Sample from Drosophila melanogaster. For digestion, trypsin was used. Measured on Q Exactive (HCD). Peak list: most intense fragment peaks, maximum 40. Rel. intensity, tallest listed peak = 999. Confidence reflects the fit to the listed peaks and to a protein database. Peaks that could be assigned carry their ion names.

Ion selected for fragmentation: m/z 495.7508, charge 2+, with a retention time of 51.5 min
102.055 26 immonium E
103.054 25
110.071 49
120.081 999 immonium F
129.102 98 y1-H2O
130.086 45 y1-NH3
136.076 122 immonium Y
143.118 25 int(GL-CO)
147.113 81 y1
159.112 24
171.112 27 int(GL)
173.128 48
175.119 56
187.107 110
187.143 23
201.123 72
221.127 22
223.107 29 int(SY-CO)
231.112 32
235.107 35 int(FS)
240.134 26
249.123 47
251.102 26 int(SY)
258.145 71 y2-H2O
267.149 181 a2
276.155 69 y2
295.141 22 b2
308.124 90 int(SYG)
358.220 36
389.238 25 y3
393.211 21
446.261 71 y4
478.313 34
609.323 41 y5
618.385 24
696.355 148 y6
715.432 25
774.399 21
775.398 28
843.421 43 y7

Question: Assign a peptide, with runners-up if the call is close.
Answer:
1. FFSYGLEK - 99%

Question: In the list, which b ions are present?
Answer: b2.